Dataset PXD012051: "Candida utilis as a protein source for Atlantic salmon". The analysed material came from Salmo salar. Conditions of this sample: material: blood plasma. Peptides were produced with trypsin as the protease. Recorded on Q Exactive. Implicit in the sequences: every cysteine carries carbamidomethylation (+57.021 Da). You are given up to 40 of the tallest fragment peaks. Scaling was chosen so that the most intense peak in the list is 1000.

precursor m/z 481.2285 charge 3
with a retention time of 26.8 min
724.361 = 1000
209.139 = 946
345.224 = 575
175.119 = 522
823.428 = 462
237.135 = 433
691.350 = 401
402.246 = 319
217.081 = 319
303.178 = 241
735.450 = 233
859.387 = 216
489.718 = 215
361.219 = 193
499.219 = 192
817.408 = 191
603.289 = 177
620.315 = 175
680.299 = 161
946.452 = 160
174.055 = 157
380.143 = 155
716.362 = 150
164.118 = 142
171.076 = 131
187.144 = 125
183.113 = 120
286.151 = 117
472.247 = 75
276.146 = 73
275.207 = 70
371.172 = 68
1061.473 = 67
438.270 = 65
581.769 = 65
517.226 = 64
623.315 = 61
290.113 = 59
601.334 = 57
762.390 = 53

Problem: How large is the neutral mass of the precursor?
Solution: 1440.664 Da, obtained as 3 × (m/z − 1.00728).

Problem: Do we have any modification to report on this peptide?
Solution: Yes (dioxidation on W9).

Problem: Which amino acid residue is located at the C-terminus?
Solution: It is arginine (R).

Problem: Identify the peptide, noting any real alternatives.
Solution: KEDGSYAAW[Dioxidation]VQR
Certainty: fairly high
Other possibilities: none in contention

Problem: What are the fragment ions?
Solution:
175.119  y1
286.151  y2-NH3
303.178  y2
402.246  y3
499.219  b5-H2O
517.226  b5
603.289  y4-NH3
620.315  y4
691.350  y5
762.390  y6